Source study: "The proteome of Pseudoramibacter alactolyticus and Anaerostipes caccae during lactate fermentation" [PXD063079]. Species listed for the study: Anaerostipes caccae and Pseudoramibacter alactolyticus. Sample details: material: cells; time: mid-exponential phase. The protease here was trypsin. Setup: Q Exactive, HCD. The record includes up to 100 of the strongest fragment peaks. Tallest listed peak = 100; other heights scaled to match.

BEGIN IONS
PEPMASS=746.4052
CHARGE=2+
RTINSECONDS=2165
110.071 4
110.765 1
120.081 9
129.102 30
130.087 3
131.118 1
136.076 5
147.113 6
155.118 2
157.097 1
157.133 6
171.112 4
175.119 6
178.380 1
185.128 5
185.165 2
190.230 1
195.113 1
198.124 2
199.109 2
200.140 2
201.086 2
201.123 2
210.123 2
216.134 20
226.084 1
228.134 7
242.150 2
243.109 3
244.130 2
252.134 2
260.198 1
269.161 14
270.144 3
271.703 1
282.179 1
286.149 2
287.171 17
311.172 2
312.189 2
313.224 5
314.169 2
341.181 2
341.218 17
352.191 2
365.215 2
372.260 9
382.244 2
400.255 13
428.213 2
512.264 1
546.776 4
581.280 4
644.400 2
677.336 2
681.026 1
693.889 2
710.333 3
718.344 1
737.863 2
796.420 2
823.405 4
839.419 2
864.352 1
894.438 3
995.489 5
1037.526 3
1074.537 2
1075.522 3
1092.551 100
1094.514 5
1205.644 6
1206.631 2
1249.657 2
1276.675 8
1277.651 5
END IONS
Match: SKAIPTAIEFMQR (0.99)
PTMs: none
Elemental formula: C66H110N18O19S
Theoretical neutral mass: 1490.7915 Da
Precursor mass error: +2.9 ppm
Intensity explained: 64%
Protein's organism: Anaerostipes caccae
Order not shown by the fragments: S1-K2, F10-Q12
Assignments:
175.119  y1
581.280  y4
710.333  y5
823.405  y6
894.438  y7
995.489  y8
1092.551  y9
546.776  y9^2
1205.644  y10
1276.675  y11
216.134  b2
287.171  b3
400.255  b4
286.149  y2-NH3
1074.537  y9-H2O
1075.522  y9-NH3
693.889  y12-H2O^2
198.124  b2-H2O
199.109  b2-NH3
269.161  b3-H2O
270.144  b3-NH3
382.244  b4-H2O
372.260  a4
157.133  int. AI-CO
185.128  int. AI
200.140  int. KA
282.179  int. AIP
312.189  int. IPT
313.224  int. KAI
314.169  int. AIE
120.081  Imm-F